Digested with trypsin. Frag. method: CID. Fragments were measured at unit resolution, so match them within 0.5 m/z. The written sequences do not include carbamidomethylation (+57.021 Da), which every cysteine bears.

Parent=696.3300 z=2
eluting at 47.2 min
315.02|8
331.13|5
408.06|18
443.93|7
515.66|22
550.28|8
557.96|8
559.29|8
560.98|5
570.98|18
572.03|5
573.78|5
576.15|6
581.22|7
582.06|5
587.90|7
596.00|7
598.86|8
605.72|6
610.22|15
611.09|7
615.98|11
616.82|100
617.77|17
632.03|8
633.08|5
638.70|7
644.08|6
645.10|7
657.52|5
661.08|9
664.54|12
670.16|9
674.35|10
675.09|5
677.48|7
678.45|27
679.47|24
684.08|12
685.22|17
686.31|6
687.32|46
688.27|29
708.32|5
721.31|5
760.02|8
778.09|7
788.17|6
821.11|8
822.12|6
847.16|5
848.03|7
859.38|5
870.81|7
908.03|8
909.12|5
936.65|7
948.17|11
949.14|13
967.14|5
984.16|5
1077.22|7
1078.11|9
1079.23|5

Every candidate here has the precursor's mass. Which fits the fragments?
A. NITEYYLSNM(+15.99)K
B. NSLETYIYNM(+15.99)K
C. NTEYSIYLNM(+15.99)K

Option B: NSLETYIYNM(+15.99)K.

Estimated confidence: 99%
Identified fragments:
b(3)	315.02
y(3)	408.06
b(4)	443.93
y(4)	570.98
y(4) isotope	572.03
y(5)	684.08
parent-H2O^2+	687.32
b(7)	821.11
y(6)	847.16
y(7)	948.17
b(8)-NH3	967.14
b(8)	984.16
y(8)	1077.22